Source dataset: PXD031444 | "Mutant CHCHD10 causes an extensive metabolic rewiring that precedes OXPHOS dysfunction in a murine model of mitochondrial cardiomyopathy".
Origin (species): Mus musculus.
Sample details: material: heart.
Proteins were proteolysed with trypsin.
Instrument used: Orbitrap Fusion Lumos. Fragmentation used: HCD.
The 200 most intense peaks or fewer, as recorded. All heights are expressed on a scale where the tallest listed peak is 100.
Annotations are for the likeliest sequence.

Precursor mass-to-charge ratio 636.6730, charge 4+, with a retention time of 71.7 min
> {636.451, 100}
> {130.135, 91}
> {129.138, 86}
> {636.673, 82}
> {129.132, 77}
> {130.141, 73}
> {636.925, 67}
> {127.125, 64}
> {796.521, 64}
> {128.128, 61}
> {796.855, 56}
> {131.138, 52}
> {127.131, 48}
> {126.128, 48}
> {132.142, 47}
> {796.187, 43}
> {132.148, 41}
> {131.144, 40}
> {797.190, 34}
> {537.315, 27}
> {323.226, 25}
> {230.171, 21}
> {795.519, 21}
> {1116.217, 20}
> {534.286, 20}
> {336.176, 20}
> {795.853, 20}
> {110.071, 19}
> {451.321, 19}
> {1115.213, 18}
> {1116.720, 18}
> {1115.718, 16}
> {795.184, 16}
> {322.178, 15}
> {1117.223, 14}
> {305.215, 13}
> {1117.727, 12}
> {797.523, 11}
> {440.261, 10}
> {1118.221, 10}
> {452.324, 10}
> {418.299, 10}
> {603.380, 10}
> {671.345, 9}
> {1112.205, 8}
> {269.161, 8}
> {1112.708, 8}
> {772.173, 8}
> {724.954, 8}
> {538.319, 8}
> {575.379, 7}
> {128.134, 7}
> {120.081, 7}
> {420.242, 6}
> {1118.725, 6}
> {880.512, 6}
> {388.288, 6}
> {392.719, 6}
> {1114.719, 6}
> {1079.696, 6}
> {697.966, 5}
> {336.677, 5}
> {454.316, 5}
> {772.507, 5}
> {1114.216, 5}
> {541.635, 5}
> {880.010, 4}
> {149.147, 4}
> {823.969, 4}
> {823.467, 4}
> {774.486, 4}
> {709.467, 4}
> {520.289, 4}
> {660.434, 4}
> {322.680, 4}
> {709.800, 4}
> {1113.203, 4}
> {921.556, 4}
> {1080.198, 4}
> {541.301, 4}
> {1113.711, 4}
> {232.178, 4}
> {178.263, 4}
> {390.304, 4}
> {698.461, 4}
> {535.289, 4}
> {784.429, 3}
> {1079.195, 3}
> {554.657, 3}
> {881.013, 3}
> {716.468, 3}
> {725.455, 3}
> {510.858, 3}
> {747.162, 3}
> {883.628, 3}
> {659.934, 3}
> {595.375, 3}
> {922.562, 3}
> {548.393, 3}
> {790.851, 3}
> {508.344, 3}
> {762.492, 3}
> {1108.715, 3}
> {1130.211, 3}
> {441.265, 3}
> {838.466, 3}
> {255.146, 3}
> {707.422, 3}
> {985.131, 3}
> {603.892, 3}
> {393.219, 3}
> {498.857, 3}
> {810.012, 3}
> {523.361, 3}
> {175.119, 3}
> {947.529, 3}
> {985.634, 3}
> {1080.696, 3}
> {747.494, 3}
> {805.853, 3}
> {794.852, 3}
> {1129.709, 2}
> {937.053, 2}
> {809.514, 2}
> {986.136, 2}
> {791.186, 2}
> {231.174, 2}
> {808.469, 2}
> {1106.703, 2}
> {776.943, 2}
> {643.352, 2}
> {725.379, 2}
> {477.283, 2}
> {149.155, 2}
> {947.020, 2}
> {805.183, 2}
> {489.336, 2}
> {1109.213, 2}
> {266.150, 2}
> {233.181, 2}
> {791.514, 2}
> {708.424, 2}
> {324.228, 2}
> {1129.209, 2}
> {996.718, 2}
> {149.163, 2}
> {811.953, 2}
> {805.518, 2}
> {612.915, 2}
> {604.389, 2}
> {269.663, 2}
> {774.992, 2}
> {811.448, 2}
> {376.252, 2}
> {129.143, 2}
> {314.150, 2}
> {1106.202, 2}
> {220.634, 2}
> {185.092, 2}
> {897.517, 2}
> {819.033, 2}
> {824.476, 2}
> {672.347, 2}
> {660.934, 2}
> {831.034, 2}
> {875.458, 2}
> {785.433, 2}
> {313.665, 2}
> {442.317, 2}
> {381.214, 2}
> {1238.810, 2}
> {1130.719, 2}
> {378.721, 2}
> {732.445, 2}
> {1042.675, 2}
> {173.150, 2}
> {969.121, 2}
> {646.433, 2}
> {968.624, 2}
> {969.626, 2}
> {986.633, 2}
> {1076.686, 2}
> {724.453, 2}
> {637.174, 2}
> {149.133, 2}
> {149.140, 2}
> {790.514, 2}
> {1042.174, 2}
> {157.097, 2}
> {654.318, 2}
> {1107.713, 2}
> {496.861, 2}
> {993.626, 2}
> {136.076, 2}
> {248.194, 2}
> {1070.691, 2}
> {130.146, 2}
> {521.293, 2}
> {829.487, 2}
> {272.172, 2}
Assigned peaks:
126.128 → tag reporter
127.125 → tag reporter
127.131 → tag reporter
128.128 → tag reporter
128.134 → tag reporter
129.132 → tag reporter
129.138 → tag reporter
129.143 → tag reporter
130.135 → tag reporter
130.141 → tag reporter
130.146 → tag reporter
131.138 → tag reporter
131.144 → tag reporter
132.142 → tag reporter
132.148 → tag reporter
305.215 → cleaved tag
390.304 → a1
418.299 → b1
442.317 → y2²⁺
451.321 → y1
452.324 → y1+i
454.316 → b3²⁺
498.857 → y3²⁺
510.858 → b4²⁺
548.393 → y4²⁺
575.379 → b5²⁺
595.375 → b6-NH3²⁺
603.892 → b6²⁺
604.389 → b6²⁺+i
612.915 → y5²⁺
636.673 → prec⁴⁺
636.925 → prec⁴⁺+i
637.174 → prec⁴⁺+2i
660.434 → b7²⁺
660.934 → b7²⁺+i
697.966 → y7²⁺
698.461 → y7²⁺+i
709.467 → y11³⁺
709.800 → y11³⁺+i
724.954 → b8²⁺
725.455 → b8²⁺+i
762.492 → y8²⁺
774.486 → b9²⁺
774.992 → b9²⁺+i
819.033 → y9²⁺
831.034 → b10²⁺
883.628 → y2
996.718 → y3
Sequence: (tmtpro)-IGK(tmtpro)IEGLEVLK(tmtpro)K(tmtpro)
Match confidence: 99%
Could also be: none
Modifications: a TMTpro tag on the N-terminus, a TMTpro tag on K3, a TMTpro tag on K11 and a TMTpro tag on K12
Precursor error: +2.4 ppm
Source protein: Protein phosphatase 1 regulatory subunit 7 (Ppp1r7, Q3UM45)
Precursor neutral mass: 2542.663 Da